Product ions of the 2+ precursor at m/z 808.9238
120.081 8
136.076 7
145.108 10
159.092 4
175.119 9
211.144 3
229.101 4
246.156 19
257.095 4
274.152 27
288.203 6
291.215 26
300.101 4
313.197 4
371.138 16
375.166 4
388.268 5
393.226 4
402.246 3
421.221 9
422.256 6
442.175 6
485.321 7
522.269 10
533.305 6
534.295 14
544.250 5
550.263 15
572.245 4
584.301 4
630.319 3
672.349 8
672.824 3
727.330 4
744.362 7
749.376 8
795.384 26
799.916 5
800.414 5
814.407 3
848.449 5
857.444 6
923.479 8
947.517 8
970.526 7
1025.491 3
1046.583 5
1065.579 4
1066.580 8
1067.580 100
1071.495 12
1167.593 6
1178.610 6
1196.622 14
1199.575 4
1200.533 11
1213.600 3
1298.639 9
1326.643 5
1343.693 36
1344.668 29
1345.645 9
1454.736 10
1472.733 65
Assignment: unknown
Observed mass: 1615.833 Da

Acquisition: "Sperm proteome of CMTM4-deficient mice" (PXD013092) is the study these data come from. The sample analysed here came from Mus musculus. Sample details: material: sperm; itraq mix: Cmtm4 knockout and wild type. Protease used: trypsin. The experiment used Q Exactive as its mass spectrometer.